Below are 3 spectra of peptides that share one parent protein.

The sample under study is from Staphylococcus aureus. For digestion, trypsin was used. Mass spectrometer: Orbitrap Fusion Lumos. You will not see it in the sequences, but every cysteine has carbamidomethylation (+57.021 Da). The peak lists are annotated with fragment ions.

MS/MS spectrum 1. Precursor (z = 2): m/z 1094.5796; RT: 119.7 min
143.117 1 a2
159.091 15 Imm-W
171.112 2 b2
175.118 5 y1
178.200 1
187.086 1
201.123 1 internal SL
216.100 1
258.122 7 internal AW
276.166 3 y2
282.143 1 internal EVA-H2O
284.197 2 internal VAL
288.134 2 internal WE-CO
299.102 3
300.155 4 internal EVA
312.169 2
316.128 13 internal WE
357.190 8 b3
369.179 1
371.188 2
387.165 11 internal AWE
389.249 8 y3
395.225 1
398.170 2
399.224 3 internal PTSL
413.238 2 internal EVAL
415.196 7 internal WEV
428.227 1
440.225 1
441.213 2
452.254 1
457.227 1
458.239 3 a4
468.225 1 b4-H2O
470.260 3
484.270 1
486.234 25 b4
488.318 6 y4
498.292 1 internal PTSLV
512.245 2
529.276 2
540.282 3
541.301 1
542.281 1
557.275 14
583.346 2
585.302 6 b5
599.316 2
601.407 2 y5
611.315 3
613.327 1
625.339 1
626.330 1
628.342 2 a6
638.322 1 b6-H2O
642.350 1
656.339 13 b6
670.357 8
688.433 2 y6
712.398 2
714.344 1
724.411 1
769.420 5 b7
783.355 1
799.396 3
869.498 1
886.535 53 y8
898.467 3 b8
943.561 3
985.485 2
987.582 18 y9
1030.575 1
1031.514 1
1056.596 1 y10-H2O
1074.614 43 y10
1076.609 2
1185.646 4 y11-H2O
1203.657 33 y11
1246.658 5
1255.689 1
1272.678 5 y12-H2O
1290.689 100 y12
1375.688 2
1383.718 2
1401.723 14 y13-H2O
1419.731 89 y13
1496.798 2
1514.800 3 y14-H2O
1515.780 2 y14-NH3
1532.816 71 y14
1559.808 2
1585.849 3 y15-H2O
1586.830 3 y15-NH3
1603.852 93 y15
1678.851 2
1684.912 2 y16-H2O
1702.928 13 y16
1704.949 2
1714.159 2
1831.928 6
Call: VAWEVALESESTPTSLVLTR
Probability correct: 0.99

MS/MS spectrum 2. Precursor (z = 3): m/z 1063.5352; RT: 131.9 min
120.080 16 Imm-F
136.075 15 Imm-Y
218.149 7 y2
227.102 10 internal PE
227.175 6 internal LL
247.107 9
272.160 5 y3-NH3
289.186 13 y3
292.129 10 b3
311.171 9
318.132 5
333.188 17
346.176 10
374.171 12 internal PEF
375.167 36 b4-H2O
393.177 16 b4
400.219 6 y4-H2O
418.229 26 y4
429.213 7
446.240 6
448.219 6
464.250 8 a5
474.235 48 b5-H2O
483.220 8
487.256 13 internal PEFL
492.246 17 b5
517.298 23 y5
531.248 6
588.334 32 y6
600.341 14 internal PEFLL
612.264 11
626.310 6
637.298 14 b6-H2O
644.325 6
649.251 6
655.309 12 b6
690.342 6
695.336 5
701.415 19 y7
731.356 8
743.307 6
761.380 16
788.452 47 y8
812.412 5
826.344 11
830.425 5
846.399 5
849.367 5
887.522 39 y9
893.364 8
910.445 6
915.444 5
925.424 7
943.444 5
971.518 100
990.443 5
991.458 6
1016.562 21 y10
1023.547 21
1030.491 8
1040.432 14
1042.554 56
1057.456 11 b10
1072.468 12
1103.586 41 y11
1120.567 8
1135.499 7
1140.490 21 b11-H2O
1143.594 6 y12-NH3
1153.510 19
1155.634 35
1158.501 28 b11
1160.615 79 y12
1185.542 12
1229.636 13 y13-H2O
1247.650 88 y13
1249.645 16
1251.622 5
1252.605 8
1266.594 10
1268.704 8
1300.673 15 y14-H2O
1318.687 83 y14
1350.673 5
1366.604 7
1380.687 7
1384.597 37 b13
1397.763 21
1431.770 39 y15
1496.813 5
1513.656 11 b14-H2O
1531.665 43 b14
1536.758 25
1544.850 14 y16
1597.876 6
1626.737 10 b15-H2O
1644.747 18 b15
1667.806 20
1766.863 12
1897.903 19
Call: GAYTVYGSEETPEFLLLASGSEVSLAVEAAK
Probability correct: 0.99

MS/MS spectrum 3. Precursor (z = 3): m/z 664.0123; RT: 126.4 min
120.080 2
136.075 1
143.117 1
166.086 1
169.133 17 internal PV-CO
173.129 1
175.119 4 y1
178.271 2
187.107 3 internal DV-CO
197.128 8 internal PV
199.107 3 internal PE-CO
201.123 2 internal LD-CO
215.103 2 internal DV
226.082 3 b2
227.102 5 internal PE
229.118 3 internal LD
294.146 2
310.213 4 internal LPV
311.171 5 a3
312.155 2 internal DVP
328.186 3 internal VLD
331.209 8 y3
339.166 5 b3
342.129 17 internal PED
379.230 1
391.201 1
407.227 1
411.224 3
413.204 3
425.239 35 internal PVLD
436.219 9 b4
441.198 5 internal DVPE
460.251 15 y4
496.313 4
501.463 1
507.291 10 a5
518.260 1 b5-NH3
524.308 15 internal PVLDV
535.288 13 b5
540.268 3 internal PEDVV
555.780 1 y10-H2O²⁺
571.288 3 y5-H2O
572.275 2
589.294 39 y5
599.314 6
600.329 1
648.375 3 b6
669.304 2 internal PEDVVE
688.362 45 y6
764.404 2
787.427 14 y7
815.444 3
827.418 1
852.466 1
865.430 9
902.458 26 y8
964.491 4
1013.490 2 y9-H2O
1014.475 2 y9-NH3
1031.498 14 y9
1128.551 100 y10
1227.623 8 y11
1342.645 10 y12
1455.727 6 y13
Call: (-17.03)-QNLPVLDVPEDVVEEGVR
Probability correct: 0.99

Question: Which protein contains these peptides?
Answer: Transketolase (tkt, P66962).

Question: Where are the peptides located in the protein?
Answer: VAWEVALESESTPTSLVLTR (500-519), QNLPVLDVPEDVVEEGVR (520-537), GAYTVYGSEETPEFLLLASGSEVSLAVEAAK (539-569).

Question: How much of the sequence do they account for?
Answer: Of 662 residues, they cover 69 (10%).